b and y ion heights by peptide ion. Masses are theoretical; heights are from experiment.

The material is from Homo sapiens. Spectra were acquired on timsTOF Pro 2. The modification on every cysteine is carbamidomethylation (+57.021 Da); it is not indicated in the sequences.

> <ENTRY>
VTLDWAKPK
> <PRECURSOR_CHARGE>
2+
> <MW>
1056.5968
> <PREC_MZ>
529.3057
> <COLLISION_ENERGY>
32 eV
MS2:
244.166:999 "y2"
372.261:701 "y3"
429.234:285 "b4"
443.298:559 "y4"
629.377:690 "y5"
744.404:309 "y6"
857.488:642 "y7"
958.536:345 "y8"
//

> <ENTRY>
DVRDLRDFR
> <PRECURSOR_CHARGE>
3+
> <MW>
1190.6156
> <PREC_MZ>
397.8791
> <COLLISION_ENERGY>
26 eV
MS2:
297.161:163 "y4 2+"
300.161:156 "b5 2+"
322.187:999 "y2"
353.703:496 "y5 2+"
371.204:602 "b3"
378.212:631 "b6 2+"
435.725:276 "b7 2+"
437.214:652 "y3"
486.231:446 "b4"
//

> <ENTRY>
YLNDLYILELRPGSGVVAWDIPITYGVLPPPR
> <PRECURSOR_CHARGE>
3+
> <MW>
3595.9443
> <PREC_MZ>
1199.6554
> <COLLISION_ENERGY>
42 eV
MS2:
466.277:999 "y4"
506.225:366 "b4"
579.361:357 "y5"
605.353:178 "y11 2+"
619.309:232 "b5"
661.895:196 "y12 2+"
735.451:241 "y7"
782.372:455 "b6"
895.456:419 "b7"
897.501:205 "y16 2+"
898.515:89 "y8"
952.020:330 "b17 2+"
975.546:500 "y18 2+"
999.562:410 "y9"
1047.573:312 "y20 2+"
1080.578:562 "b19 2+"
1096.099:464 "y21 2+"
1112.646:107 "y10"
1137.583:187 "b9"
1138.092:428 "b20 2+"
1174.150:392 "y22 2+"
1194.634:178 "b21 2+"
1209.699:357 "y11"
1230.692:98 "y23 2+"
1250.667:89 "b10"
1299.702:89 "b23 2+"
1322.783:98 "y12"
1351.755:241 "y25 2+"
1406.768:98 "b11"
1489.829:250 "y27 2+"
1566.344:107 "b28 2+"
1614.871:294 "b29 2+"
1660.906:89 "y30 2+"
//

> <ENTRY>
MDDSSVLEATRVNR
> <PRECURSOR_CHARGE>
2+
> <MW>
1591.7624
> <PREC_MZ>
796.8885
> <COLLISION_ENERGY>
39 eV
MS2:
362.102:999 "b3"
388.230:444 "y3"
536.166:153 "b5"
845.459:139 "y7"
877.361:153 "b8"
1231.675:180 "y11"
1304.615:139 "b12"
//

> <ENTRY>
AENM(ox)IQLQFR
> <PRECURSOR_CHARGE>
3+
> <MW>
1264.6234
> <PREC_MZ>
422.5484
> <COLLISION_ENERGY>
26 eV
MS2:
322.187:652 "y2"
450.246:795 "y3"
533.279:591 "y8 2+"
575.249:958 "b5"
691.389:285 "y5"
816.392:999 "b7"
//

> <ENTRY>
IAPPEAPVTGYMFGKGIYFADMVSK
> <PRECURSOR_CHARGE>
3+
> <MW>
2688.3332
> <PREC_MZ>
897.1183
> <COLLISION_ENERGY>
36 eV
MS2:
234.145:643 "y2"
282.181:287 "b3"
333.213:586 "y3"
379.234:574 "b4"
464.254:390 "y4"
508.277:126 "b5"
579.314:241 "b6"
629.829:241 "y11 2+"
650.318:310 "y6"
658.339:425 "y12 2+"
676.366:115 "b7"
797.394:413 "y14 2+"
907.436:126 "y16 2+"
957.960:333 "y17 2+"
960.450:276 "y8"
1056.021:999 "y19 2+"
1056.037:459 "b20 2+"
1091.539:505 "y20 2+"
1130.555:230 "y10"
1204.587:299 "y22 2+"
1253.113:253 "y23 2+"
1315.672:126 "y12"
//

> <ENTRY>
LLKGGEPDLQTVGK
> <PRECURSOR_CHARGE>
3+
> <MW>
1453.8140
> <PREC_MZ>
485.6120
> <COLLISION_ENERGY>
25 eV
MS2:
204.134:494 "y2"
303.203:347 "y3"
348.208:473 "b7 2+"
404.250:999 "y4"
405.721:768 "b8 2+"
429.240:442 "y8 2+"
469.313:389 "b5"
532.309:558 "y5"
598.356:558 "b6"
645.393:231 "y6"
671.372:568 "y13 2+"
760.420:116 "y7"
810.436:379 "b8"
857.473:116 "y8"
923.520:105 "b9"
1100.558:358 "y11"
//

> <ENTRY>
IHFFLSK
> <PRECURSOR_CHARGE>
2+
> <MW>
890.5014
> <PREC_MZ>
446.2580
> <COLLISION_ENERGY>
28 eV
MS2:
234.145:406 "y2"
251.150:99 "b2"
347.229:999 "y3"
398.219:425 "b3"
494.297:554 "y4"
545.287:514 "b4"
641.366:485 "y5"
658.371:109 "b5"
745.403:99 "b6"
778.425:228 "y6"
//

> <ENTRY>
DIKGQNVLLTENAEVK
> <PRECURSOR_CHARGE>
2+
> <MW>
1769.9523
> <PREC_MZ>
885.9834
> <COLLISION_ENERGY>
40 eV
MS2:
246.181:269 "y2"
357.213:512 "b3"
446.261:999 "y4"
542.293:346 "b5"
560.304:615 "y5"
656.336:577 "b6"
689.346:525 "y6"
755.405:295 "b7"
790.394:577 "y7"
868.489:282 "b8"
903.478:589 "y8"
981.573:333 "b9"
1016.562:807 "y9"
1115.631:128 "y10"
1211.663:333 "b11"
1229.674:461 "y11"
1357.732:320 "y12"
1396.743:461 "b13"
1414.754:628 "y13"
1624.854:512 "b15"
//

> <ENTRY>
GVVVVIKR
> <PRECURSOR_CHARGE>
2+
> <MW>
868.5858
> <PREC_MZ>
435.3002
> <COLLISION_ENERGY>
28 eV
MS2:
256.166:194 "b3"
303.214:80 "y2"
355.234:40 "b4"
416.298:287 "y3"
515.366:999 "y4"
614.435:855 "y5"
713.503:478 "y6"
//